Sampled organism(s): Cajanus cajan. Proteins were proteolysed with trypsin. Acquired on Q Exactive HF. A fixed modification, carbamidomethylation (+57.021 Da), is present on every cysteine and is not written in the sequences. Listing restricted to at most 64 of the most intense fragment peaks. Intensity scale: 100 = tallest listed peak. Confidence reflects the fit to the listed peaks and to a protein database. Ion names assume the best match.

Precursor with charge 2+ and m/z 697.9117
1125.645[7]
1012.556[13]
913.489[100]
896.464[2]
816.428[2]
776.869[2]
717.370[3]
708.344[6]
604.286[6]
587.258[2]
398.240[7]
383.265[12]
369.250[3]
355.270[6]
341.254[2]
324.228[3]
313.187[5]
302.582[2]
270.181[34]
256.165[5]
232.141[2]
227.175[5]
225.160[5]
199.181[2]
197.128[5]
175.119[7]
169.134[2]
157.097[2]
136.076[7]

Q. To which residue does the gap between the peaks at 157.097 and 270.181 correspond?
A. The gap is 113.084, which matches leucine or isoleucine (L/I), residue mass 113.084.

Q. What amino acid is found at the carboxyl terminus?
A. Arginine, symbol R.

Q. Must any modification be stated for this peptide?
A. No, nothing to report.

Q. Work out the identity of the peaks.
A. 157.097 is b2, 169.134 is internal VP-CO, 175.119 is y1, 197.128 is internal VP, 199.181 is internal LL-CO, 227.175 is internal LL, 232.141 is y2, 270.181 is b3, 355.270 is a4, 383.265 is b4, 587.258 is y5-NH3, 604.286 is y5, 717.370 is y6, 896.464 is y8-NH3, 913.489 is y8, 1012.556 is y9, 1125.645 is y10

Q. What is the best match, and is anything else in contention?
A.
1. GVLLVPVIWGEGR [very strong]

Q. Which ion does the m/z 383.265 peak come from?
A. The peak at m/z 383.265 is the ion b4, which here means the first 4 residues (GVLL), charge 1+.

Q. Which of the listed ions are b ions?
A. b2, b3 and b4.

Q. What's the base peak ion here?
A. The ion observed at m/z 913.489 is y8. It represents the last 8 residues (PVIWGEGR), charge 1+.

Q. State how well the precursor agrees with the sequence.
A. The m/z calculates to 697.9114, so the error is +0.5 ppm.